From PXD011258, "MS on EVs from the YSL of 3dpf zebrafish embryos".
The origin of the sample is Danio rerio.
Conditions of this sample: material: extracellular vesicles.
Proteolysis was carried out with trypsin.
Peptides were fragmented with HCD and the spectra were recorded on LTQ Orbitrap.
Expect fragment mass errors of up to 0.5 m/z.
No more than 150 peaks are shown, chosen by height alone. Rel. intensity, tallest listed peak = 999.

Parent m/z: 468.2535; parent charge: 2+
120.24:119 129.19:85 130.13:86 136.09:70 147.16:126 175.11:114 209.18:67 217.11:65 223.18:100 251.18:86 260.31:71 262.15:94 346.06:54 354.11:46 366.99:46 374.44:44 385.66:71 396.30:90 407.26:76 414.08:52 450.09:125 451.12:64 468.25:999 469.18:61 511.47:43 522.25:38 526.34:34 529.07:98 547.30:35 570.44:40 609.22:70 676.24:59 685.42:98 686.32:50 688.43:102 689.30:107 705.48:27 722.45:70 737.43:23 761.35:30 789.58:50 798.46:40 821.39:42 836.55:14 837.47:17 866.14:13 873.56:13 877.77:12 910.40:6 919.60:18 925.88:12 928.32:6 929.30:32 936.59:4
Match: HLYDFLK
Estimated probability: 0.99
Molecular formula: C46H66N10O11 | Calculated monoisotopic mass: 934.4913 Da | Explained intensity: 23% | Measured neutral mass: 934.492 Da
Peak annotations:
- 147.16: y1
- 260.31: y2
- 407.26: y3
- 522.25: y4
- 685.42: y5
- 798.46: y6
- 251.18: b2
- 223.18: a2
- 761.35: a6
- 120.24: imm. F
- 136.09: imm. Y
- 686.32: y5 13C